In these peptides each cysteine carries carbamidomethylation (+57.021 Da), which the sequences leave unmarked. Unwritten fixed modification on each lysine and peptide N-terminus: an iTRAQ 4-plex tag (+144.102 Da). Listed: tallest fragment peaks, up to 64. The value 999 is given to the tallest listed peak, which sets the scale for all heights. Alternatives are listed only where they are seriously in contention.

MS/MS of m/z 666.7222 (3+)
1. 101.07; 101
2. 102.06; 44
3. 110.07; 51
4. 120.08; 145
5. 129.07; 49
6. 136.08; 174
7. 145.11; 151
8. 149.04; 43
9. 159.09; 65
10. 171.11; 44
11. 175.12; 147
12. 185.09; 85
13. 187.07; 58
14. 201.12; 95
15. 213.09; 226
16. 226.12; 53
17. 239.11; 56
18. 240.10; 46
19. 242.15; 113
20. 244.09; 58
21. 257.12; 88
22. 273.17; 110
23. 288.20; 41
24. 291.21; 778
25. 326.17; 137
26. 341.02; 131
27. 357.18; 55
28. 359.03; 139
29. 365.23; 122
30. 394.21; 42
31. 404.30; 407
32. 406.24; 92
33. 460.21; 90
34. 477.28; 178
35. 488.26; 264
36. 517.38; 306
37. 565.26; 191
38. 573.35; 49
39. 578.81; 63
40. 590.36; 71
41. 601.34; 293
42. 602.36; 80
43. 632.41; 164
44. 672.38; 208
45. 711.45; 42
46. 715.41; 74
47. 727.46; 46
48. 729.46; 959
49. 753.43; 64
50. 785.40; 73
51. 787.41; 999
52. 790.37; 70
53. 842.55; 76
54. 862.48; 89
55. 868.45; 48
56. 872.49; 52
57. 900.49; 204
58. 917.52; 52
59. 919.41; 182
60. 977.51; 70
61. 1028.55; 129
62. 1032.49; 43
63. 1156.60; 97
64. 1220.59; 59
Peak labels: 101.07 -> Q immonium, 145.11 -> whole tag, 185.09 -> PD-CO internal, 187.07 -> AD internal, 213.09 -> PD internal, 242.15 -> QL internal, 257.12 -> QQ internal, 273.17 -> b1, 291.21 -> y1, 326.17 -> LPD internal, 357.18 -> DLQ internal, 365.23 -> y5²⁺, 404.30 -> y2, 488.26 -> b3, 517.38 -> y3, 573.35 -> a4, 601.34 -> b4, 632.41 -> y4, 672.38 -> b5, 711.45 -> y5-H2O, 729.46 -> y5, 787.41 -> b6, 842.55 -> y6, 872.49 -> a7, 900.49 -> b7, 1028.55 -> b8, 1156.60 -> b9
Rank 1: QSQLADLQQLPDILK (0.99)
Modified residues: only the fixed ones; Theoretical neutral mass: 1997.1401 Da; Intensity explained: 67%; Bonds covered: 13 of 14; Protein match: Outer dense fiber protein 2 (Odf2, A3KGV1); Location: 590-604; Precursor neutral mass: 1997.145 Da; Termini: one end was not made by the enzyme

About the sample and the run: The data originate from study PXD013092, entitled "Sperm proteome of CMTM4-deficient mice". Organism of origin: Mus musculus. Sample details: material: sperm; itraq mix: Cmtm4 knockout and wild type. The proteins were cleaved with trypsin. The instrument was Q Exactive.